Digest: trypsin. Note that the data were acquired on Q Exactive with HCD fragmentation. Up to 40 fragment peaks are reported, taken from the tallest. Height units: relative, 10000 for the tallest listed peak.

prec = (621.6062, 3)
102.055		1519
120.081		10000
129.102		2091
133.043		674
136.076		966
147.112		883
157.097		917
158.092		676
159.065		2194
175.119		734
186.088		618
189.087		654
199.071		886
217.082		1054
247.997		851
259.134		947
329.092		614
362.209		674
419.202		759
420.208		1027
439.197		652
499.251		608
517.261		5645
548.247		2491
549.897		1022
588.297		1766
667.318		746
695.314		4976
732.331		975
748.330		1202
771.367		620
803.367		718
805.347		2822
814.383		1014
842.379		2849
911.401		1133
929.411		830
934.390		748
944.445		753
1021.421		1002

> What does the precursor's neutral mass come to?
With 1.00728 as the proton mass, (m/z − 1.00728) × 3 = 1861.797 Da.

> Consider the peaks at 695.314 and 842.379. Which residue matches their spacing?
For a gap of 147.065, the match is phenylalanine (F), with residue mass 147.068.

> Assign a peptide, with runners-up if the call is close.
RFDEFFSEGC(cam)APGSEK
Conf.: 0.99

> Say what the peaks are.
102.055 (immonium E) | 120.081 (immonium F) | 129.102 (y(1)-18) | 133.043 (immonium C(cam)) | 147.112 (y(1)) | 189.087 (internal SE-28) | 199.071 (internal SE-18) | 217.082 (internal SE) | 259.134 (y(5)(2+)) | 419.202 (b(3)) | 420.208 (y(4)) | 499.251 (y(5)-18) | 517.261 (y(5)) | 548.247 (b(4)) | 588.297 (y(6)) | 667.318 (a(5)) | 695.314 (b(5)) | 748.330 (y(7)) | 805.347 (y(8)) | 814.383 (a(6)) | 842.379 (b(6)) | 911.401 (b(7)-18) | 929.411 (b(7)) | 934.390 (y(9)) | 1021.421 (y(10))

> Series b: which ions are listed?
b3, b4, b5, b6 and b7.